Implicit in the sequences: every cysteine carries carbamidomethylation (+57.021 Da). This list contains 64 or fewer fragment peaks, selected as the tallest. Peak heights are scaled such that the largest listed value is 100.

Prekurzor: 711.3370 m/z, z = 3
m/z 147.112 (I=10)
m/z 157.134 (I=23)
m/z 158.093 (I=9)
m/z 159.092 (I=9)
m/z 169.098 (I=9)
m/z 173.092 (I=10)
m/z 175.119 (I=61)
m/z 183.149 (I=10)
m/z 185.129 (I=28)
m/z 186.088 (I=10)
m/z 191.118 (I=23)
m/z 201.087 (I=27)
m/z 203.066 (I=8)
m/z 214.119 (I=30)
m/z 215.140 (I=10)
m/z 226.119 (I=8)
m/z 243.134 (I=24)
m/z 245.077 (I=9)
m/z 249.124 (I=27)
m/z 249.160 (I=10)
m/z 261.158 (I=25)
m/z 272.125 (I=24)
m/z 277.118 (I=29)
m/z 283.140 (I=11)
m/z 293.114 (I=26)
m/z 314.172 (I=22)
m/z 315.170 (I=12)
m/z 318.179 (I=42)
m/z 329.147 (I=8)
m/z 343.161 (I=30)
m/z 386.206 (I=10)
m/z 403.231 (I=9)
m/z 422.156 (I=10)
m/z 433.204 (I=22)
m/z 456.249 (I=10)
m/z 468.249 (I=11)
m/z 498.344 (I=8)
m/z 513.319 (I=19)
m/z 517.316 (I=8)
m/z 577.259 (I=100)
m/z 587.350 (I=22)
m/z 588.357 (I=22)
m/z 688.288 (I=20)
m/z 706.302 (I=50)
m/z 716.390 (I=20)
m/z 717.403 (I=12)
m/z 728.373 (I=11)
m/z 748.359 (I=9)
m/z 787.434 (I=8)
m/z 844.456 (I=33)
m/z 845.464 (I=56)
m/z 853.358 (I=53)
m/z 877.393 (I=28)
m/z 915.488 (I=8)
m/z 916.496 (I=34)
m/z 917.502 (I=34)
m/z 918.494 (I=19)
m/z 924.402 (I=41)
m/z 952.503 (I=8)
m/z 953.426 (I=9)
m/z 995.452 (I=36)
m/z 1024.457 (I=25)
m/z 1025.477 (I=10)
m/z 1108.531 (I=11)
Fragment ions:
y1+	147.11
y2+	261.16
y3+	318.18
y4+	433.20
y6+	577.26
y7+	706.30
y8+	853.36
y9+	924.40
y10+	995.45
y11+	1108.53
b3+	214.12
b4+	343.16
b5+	456.25
b7+	748.36
b8+	877.39
b9+	1024.46
y7-H2O+	688.29
int. AAE	272.13
int. AEI	314.17
int. YEE	422.16
Call: AAAEIYEEFLAAFEGSDGNK
Confidence in the match: 99%
Competing matches: none
PTMs: none
Elemental formula: C95H138N22O34
Precursor error: +6.8 ppm
Explained intensity: 44%
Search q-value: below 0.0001
Precursor neutral mass: 2130.989 Da

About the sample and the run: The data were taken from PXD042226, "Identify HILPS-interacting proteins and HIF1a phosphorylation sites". Sample: Homo sapiens. Recorded for this sample: material: in vitro kinase reaction (recombinant GST-HIF1a); treatment: kinase: PLK1 T210D (active). Protease for the digest: trypsin. Mass spectrometer: Q Exactive. Fragmentation method: HCD.